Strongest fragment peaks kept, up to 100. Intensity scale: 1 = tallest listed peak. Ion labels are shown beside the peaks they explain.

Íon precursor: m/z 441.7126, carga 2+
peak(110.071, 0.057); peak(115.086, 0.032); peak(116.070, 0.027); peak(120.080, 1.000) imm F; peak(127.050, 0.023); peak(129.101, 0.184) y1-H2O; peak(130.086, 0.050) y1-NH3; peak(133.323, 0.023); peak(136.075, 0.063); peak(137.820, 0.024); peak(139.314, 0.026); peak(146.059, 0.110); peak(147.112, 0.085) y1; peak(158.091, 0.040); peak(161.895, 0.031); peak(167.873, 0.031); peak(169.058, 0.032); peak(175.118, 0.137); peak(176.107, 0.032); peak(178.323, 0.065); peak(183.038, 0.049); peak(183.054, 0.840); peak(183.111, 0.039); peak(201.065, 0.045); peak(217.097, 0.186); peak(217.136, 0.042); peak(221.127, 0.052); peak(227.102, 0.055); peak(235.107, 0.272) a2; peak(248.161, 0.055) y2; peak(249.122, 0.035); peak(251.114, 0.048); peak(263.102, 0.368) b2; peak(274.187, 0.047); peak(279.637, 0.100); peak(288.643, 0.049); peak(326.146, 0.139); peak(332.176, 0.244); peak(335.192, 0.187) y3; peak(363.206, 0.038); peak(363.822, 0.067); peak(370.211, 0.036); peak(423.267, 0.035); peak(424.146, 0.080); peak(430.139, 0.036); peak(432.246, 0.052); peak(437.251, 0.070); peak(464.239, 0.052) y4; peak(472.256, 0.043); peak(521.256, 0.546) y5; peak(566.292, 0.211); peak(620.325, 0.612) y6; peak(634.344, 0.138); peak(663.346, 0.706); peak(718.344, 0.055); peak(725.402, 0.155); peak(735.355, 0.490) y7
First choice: FDVGESTK
Estimated confidence: 99%
PTMs: none; Formula: C38H59N9O15; Theoretical neutral mass: 881.4131 Da; Matched intensity: 47%; Bond coverage: 7 of 7; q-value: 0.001; Observed mass: 881.411 Da; Specificity: one end was not made by the enzyme; Residues the ladder does not order: none

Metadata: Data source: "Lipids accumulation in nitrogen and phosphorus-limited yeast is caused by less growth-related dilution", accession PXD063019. The study covers Yarrowia lipolytica and Rhodotorula toruloides. Recorded for this sample: strain: IFO0880; material: cells; method: label-free data-dependent acquisition, Orbitrap Fusion Lumos. The sample was digested using trypsin. Precursor fragmentation: HCD.